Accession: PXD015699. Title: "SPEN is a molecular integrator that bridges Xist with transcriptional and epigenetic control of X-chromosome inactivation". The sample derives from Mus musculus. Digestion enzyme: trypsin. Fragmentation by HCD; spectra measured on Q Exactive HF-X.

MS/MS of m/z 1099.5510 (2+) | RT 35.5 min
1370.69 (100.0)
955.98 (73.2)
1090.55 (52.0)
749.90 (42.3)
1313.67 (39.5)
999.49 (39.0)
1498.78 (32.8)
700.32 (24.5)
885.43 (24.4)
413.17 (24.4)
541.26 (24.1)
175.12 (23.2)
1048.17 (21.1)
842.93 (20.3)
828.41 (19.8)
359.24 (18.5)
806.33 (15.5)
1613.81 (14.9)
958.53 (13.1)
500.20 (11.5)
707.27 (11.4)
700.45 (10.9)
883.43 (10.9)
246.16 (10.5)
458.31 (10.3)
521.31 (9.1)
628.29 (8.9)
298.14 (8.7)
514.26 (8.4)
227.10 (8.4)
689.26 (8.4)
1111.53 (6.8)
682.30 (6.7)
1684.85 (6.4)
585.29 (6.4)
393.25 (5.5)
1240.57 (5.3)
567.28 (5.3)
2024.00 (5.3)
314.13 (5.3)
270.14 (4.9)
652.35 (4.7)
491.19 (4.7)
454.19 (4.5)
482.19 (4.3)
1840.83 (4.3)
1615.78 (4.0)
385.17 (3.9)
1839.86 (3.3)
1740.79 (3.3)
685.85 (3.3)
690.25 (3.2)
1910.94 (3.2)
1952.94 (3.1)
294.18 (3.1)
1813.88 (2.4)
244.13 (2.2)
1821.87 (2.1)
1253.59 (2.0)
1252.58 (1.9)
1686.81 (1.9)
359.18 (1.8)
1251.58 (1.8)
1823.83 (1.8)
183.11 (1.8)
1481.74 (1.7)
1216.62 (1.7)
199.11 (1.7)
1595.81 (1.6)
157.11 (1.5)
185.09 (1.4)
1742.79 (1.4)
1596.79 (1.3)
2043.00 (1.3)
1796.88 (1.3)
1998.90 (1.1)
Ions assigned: y1-H2O at 157.11 | y1 at 175.12 | b2-H2O at 183.11 | int. SP at 185.09 | int. PE-CO at 199.11 | int. PE at 227.10 | int. DK at 244.13 | y2 at 246.16 | b3-H2O at 270.14 | int. PEA at 298.14 | int. SPE at 314.13 | y3 at 359.24 | int. PEAD at 413.17 | y4 at 458.31 | int. PEADK at 541.26 | b6-H2O at 567.28 | b6 at 585.29 | b7-H2O at 682.30 | y12²⁺ at 685.85 | b7 at 700.32 | y6 at 700.45 | y13²⁺ at 749.90 | b8 at 828.41 | y15²⁺ at 842.93 | b9 at 885.43 | y17²⁺ at 955.98 | y8 at 958.53 | y18²⁺ at 999.49 | parent-H2O²⁺ at 1090.55 | b11 at 1111.53 | y10 at 1216.62 | b12 at 1240.57 | y11 at 1313.67 | y12 at 1370.69 | y13 at 1498.78 | y14-H2O at 1595.81 | y14-NH3 at 1596.79 | y14 at 1613.81 | y15 at 1684.85 | b16 at 1740.79 | y16 at 1813.88 | b17 at 1839.86 | y17 at 1910.94 | b18 at 1952.94
Rank 1: LSSPEADKGPEEEENKVLAR 99%
Modified residues: none
Chemical formula: C92H152N26O36
Bonds covered: 16 of 19
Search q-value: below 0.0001
Precursor neutral mass: 2197.087 Da
Stretches of unproven order: L1-S2, N15-K16